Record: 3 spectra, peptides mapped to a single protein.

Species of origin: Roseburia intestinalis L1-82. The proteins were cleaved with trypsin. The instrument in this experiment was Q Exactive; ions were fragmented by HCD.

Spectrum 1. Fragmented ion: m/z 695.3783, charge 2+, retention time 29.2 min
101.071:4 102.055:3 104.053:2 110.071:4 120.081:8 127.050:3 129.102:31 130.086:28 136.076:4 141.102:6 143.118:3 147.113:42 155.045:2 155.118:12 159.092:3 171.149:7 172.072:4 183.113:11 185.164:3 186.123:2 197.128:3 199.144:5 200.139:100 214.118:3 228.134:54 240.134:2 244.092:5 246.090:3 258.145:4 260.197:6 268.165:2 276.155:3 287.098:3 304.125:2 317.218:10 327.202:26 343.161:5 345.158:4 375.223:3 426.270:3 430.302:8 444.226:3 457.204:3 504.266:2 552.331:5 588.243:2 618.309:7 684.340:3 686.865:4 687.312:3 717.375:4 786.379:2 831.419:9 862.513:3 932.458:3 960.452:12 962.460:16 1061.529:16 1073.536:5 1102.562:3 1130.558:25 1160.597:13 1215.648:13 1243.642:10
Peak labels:
ion	m/z
y1 +K	147.11
y2 +I	260.20
y3 +G	317.22
y4 +L	430.30
y7 +RFE	862.51
y9++ +QI	552.33
b2 +GN	172.07
b3 +D	287.10
b6 +QIR	684.34
b8 +FE	960.45
b9 +L	1073.54
b10 +G	1130.56
b11 +I	1243.64
y1-H2O	129.10
y1-NH3	130.09
b2-NH3	155.05
a8	932.46
a10	1102.56
a11	1215.65
parent-NH3++	686.87
immonium Q	101.07
immonium E	102.06
immonium F	120.08
Match: GNDQIRFELGIK
Certainty: 0.99

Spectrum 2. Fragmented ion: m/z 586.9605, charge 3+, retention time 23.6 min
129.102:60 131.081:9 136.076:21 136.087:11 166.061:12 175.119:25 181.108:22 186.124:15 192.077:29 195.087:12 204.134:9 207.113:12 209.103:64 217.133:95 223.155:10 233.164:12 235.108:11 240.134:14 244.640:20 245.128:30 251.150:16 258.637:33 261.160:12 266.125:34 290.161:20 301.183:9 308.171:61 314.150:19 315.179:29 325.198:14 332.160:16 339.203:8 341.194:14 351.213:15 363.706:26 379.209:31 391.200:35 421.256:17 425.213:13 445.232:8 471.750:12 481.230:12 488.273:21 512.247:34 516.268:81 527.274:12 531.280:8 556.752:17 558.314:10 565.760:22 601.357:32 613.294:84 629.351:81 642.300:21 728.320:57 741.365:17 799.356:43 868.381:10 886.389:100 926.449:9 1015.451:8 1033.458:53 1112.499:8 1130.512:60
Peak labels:
ion	m/z
y1 +R	175.12
y3 +YS	425.21
y4 +S	512.25
y5 +T	613.29
y6 +D	728.32
y7 +A	799.36
y8 +S	886.39
y9 +F	1033.46
y10 +P	1130.51
y10++	565.76
b2 +AH	209.10
b3 +G	266.13
b4 +I	379.21
b5 +H	516.27
b5++	258.64
b6 +L	629.35
b6++	315.18
b7++ +P	363.71
y2-NH3	245.13
y8-H2O	868.38
y9-H2O	1015.45
y10-H2O	1112.50
y10-H2O++	556.75
b9-H2O++	471.75
a2	181.11
a4	351.21
a5	488.27
a6	601.36
HG internal	195.09
FS-CO internal	207.11
IH-CO internal	223.16
FS internal	235.11
IH internal	251.15
HGI internal	308.17
PFS-H2O internal	314.15
PFS internal	332.16
GIHL internal	421.26
HGIH internal	445.23
immonium Y	136.08
Match: AHGIHLPFSADTSYSR
Certainty: 0.99

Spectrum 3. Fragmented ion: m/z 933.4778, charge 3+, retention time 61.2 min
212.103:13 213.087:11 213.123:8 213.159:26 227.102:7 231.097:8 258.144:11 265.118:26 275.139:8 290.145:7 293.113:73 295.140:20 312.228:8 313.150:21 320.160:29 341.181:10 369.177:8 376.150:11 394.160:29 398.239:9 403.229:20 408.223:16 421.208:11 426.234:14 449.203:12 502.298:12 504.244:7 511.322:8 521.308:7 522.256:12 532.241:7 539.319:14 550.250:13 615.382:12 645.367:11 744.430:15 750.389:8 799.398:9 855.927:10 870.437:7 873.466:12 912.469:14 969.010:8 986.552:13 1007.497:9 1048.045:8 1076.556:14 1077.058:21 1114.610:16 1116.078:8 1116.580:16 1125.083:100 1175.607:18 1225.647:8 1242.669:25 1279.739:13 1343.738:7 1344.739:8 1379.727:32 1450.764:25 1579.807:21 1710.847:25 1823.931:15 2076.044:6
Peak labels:
ion	m/z
y2 +DR	290.15
y3 +L	403.23
y4 +V	502.30
y5 +L	615.38
y6 +E	744.43
y7 +E	873.47
y8 +L	986.55
y9 +Q	1114.61
y10 +Q	1242.67
y11 +H	1379.73
y12 +A	1450.76
y13 +E	1579.81
y14 +M	1710.85
y14++	855.93
y15 +L	1823.93
y15++	912.47
y16++ +I	969.01
y18++ +GT	1048.05
y19++ +G	1076.56
y20++ +P	1125.08
y21++ +T	1175.61
b3 +GVY	320.16
b4 +E	449.20
b5 +T	550.25
y10-NH3	1225.65
y20-H2O++	1116.08
b5-H2O	532.24
a4	421.21
a5	522.26
PGG internal	212.10
ET-H2O internal	213.09
LV internal	213.16
ET internal	231.10
YE-CO internal	265.12
YE internal	293.11
TPGG internal	313.15
YET-H2O internal	376.15
YET internal	394.16
PGGTI internal	426.23
PGGTIL internal	539.32
y19++ isotope	1077.06
y20-H2O++ isotope	1116.58
Match: GVYETPGGTILMEAHQQLEELVLDR
Certainty: 0.99

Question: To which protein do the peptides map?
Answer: Argininosuccinate synthase (argG, C7GEI5).

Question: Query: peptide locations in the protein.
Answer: GNDQIRFELGIK (121-132), AHGIHLPFSADTSYSR (163-178), GVYETPGGTILMEAHQQLEELVLDR (273-297).

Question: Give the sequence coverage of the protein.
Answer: 13% of the protein: 53 of 410 residues.